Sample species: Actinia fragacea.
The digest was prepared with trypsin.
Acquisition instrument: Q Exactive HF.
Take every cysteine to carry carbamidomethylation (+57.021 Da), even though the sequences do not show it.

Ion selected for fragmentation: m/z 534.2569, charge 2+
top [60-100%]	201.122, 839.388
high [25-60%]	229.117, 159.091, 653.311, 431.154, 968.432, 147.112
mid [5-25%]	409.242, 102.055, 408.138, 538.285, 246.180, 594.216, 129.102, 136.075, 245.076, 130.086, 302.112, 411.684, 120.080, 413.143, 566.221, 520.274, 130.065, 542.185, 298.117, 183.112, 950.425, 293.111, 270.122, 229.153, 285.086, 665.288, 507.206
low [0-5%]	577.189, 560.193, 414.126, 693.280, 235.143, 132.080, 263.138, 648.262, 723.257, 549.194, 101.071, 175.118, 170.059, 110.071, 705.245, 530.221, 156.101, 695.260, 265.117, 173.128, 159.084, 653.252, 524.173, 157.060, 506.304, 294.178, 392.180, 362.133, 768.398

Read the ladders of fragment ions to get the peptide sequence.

The precursor at m/z 534.2569, charge 2+, has a neutral mass of 1066.499 Da.

y ions in order from the C-terminus, measured from water plus a proton (19.018):
y1 147.112: +128.094 = K
y2 246.180: +99.068 = V
y3 409.242: +163.062 = Y
y4 538.285: +129.043 = E
y5 653.311: +115.026 = D
y6 839.388: +186.077 = W
y7 968.432: +129.044 = E
Final y -> MH+: 99.07 = V

The b ladder begins at 1.007 (a proton) and is read from the N-terminus:
b2 229.117: +228.110 = a gap that may be D + L/I, or E + V, or M + P (this step gives no order)
b4 530.221: +301.104 = a gap that may be D + W (this step gives no order)

The peptide comes out as VEWDEYVK, calculated mass 1066.497 Da.

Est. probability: 99%
Fragment annotation: 147.112 y1; 246.180 y2; 409.242 y3; 538.285 y4; 653.311 y5; 839.388 y6; 968.432 y7; 229.117 b2; 530.221 b4; 129.102 y1-H2O; 130.086 y1-NH3; 229.153 y2-NH3; 520.274 y4-H2O; 411.684 y6-NH3^2; 950.425 y7-H2O; 201.122 a2; 235.143 int. YV-CO; 245.076 int. DE; 263.138 int. YV; 265.117 int. EY-CO; 293.111 int. EY; 302.112 int. WD; 392.180 int. EYV; 408.138 int. DEY; 413.143 int. EWD-H2O; 431.154 int. EWD; 507.206 int. DEYV; 560.193 int. EWDE; 594.216 int. WDEY; 102.055 Imm-E; 136.075 Imm-Y; 159.091 Imm-W